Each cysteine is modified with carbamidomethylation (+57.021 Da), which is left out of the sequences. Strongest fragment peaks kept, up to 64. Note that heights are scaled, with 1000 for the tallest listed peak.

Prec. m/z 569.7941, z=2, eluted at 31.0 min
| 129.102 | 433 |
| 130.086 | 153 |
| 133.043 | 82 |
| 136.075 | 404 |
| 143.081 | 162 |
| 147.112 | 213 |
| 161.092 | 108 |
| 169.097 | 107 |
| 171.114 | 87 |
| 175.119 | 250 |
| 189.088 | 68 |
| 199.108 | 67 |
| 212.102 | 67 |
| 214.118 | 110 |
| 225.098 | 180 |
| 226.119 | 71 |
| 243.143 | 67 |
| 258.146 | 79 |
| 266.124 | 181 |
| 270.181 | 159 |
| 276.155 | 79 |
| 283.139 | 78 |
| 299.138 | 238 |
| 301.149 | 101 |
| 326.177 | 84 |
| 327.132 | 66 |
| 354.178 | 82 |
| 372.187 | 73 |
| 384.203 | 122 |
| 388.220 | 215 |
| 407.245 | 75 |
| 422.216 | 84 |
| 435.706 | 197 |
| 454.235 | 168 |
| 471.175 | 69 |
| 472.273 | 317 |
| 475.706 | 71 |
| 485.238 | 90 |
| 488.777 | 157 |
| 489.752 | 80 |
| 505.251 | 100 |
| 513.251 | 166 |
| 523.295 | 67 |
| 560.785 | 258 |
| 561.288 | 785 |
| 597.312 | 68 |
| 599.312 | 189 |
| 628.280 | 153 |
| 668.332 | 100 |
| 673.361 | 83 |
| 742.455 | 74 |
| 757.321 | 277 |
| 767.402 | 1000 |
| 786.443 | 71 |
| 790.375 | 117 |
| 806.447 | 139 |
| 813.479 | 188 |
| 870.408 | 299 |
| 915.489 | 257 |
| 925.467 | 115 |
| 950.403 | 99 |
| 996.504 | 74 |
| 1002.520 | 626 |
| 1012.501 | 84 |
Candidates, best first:
#1 AAAGTPAPETPR (90%)
PTMs: none; Theoretical neutral mass: 1137.5778 Da; Error: -3.7 ppm; Explained intensity: 34%; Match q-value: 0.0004; Species: Cricetulus griseus; Order taken from the database: G4-T5, P6-A7, P8-P11
Identified fragments: [(143.081, "b2"), (175.119, "y1"), (214.118, "b3"), (301.149, "internal AAGT"), (354.178, "b5-H2O"), (372.187, "b5"), (384.203, "y7²⁺"), (454.235, "y9-H2O²⁺"), (485.238, "y4-NH3"), (489.752, "y10-H2O²⁺"), (560.785, "parent-H2O²⁺"), (561.288, "parent-NH3²⁺"), (599.312, "y5"), (767.402, "y7"), (925.467, "y9"), (996.504, "y10")]
Probably mixed in: LGVIEDHSNR, charge 2, m/z 570.29; its peaks: b2 171.114, b3 270.181, y4 513.251, y5 628.280, y6 757.321, y7 870.408

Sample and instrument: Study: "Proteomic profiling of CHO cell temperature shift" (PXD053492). Origin (species): Cricetulus griseus. Digestion of the proteins employed trypsin. How were the spectra acquired? On Orbitrap Eclipse, using HCD.